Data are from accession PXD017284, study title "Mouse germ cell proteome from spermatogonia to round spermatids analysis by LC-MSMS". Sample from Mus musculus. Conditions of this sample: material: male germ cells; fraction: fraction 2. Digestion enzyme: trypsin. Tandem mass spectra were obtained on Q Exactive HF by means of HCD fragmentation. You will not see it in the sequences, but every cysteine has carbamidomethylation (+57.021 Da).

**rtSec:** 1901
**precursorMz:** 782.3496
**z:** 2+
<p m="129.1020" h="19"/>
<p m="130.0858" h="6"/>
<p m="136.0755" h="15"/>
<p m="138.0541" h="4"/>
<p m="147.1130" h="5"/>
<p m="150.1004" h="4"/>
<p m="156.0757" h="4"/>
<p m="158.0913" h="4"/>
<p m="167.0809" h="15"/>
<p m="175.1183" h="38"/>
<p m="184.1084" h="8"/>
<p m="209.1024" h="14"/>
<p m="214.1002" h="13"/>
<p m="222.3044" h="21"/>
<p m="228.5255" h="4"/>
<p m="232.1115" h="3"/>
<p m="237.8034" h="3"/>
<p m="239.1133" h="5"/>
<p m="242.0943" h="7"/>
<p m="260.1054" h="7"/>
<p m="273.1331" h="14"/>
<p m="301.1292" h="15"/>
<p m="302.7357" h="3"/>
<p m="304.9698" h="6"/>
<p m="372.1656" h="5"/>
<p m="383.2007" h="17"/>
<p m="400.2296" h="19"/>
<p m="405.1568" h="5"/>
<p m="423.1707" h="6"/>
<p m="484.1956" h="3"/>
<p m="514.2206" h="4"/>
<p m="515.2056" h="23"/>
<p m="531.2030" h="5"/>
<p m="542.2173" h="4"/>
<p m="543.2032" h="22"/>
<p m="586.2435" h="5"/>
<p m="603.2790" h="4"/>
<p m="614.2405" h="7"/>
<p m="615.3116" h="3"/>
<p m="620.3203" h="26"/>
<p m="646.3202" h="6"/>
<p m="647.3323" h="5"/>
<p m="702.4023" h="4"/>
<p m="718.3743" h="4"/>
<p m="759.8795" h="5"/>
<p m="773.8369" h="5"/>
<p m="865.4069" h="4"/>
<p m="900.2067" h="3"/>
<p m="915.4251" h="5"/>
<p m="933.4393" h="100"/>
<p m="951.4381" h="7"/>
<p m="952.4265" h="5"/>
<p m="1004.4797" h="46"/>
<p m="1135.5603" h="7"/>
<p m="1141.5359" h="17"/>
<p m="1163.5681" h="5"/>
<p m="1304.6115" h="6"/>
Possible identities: {"QMYHAPTDCATIR": 0.99}
Modifications: only the fixed ones | Formula: C65H102N20O21S2 | Calculated monoisotopic mass: 1562.6970 Da | Error: -7.9 ppm | Intensity explained: 59% | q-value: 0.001 | Protein match: E3 ubiquitin-protein ligase ARIH2 (Arih2, Q9Z1K6) | Protein positions: 261-273 | Organism: Mus musculus | Neutral mass: 1562.685 Da
Labelled peaks: 136.08 [imm Y], 158.09 [y1-NH3], 175.12 [y1], 209.10 [internal-HA], 232.11 [a2], 242.09 [b2-H2O], 260.11 [b2], 273.13 [internal-YH-CO], 301.13 [internal-YH], 372.17 [internal-YHA], 405.16 [b3-H2O], 423.17 [b3], 542.22 [b4-H2O], 543.20 [b4-NH3], 614.24 [b5-NH3], 620.32 [y5], 773.84 [prec-NH3^2], 915.43 [y8-H2O], 933.44 [y8], 1004.48 [y9], 1141.54 [y10], 1304.61 [y11]